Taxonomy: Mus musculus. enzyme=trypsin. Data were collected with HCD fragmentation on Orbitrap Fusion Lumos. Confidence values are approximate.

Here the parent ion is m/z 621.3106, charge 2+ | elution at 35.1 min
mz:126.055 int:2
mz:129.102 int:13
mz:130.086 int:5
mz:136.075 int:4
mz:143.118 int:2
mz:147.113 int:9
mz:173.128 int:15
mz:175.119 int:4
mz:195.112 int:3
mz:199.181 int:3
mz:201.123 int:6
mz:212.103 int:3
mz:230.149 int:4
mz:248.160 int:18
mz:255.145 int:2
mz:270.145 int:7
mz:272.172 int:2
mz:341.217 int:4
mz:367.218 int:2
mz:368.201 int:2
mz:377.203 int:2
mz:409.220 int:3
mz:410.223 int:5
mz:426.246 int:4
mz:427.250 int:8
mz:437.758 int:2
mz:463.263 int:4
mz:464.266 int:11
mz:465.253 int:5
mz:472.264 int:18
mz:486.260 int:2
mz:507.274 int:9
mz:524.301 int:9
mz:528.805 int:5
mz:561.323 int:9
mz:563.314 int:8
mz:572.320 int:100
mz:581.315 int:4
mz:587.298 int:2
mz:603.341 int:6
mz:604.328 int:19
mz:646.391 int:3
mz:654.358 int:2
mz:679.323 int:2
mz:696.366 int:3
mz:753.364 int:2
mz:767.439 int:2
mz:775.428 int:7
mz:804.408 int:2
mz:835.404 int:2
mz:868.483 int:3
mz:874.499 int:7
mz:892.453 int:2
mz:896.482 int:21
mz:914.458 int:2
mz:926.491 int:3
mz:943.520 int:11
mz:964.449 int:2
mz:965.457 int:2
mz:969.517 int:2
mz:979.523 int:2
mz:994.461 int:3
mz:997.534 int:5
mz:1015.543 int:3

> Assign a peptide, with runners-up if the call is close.
SLS[Phospho]VERLETK
Chance of being right: 99%
Next best: nothing close

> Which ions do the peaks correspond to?
129.102 -> y(1)-H2O+ | 130.086 -> y(1)-NH3+ | 147.113 -> y(1)+ | 173.128 -> a(2)+ | 201.123 -> b(2)+ | 230.149 -> y(2)-H2O+ | 248.160 -> y(2)+ | 270.145 -> b(3)-H3PO4+ | 377.203 -> y(3)+ | 437.758 -> y(7)++ | 472.264 -> y(8)-H3PO4++ | 528.805 -> y(9)-H3PO4++ | 572.320 -> p-H3PO4++ | 646.391 -> y(5)+ | 654.358 -> b(6)-H3PO4+ | 767.439 -> b(7)-H3PO4+ | 775.428 -> y(6)+ | 874.499 -> y(7)+ | 896.482 -> b(8)-H3PO4+ | 943.520 -> y(8)-H3PO4+ | 994.461 -> b(8)+ | 997.534 -> b(9)-H3PO4+

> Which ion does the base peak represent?
The annotation at m/z 572.320 is p-H3PO4++, which stands for the whole peptide after loss of phosphoric acid.

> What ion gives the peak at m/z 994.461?
The peak at m/z 994.461 is b(8)+: the first 8 residues (SLSVERLE), charge 1+.

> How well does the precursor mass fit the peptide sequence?
The error is +0.2 ppm, given a calculated m/z of 621.3105.

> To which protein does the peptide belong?
Tyrosine-protein phosphatase non-receptor type 3 (Ptpn3, A2ALK8), residues 357 to 366.